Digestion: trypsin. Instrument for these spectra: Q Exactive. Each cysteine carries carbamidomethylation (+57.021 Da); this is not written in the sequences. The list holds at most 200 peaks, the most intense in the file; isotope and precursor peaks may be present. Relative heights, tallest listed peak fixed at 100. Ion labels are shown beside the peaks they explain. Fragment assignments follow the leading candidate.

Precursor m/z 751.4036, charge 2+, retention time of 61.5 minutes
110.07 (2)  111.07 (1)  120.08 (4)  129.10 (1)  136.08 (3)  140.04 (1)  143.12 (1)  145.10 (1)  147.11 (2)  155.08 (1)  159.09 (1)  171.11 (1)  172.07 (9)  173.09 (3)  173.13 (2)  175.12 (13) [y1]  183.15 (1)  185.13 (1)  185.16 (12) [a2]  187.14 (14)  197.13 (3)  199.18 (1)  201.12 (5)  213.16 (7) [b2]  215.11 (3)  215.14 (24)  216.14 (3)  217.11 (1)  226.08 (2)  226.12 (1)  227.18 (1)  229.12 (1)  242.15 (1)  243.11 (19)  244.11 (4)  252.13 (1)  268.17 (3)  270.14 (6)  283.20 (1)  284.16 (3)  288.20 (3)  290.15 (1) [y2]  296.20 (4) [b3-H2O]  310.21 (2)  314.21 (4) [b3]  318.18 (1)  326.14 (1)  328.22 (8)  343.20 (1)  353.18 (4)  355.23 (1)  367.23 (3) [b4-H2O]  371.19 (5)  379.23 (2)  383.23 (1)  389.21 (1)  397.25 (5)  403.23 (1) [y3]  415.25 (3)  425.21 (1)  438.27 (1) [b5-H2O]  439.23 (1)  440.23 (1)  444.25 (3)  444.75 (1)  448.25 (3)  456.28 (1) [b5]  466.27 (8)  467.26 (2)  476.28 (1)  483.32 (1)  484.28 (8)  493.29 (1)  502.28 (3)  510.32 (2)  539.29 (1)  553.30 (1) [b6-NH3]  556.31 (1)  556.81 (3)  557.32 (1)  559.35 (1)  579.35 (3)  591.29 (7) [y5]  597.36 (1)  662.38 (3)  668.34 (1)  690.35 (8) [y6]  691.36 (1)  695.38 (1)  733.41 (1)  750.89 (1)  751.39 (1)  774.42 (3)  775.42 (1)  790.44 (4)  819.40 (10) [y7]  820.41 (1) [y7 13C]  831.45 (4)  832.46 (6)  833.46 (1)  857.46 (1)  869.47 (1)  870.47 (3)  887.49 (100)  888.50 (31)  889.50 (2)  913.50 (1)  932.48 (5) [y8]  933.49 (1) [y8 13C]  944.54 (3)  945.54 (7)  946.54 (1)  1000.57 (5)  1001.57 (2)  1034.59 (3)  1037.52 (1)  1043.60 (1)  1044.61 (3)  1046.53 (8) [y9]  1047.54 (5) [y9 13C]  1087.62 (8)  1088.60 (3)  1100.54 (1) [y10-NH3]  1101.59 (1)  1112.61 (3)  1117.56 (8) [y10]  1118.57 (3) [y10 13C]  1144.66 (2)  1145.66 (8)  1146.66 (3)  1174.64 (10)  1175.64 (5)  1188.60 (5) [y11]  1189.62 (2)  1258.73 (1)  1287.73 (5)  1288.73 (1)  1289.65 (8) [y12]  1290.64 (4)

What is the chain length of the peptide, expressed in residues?
14 amino acid residues.

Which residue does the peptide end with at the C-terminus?
Arginine, R.

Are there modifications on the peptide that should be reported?
No, there is none to report.

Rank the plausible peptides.
VLTAANLEVGMLDR (prob. 99%)

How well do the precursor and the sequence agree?
Calc. m/z 751.4058, error -2.9 ppm.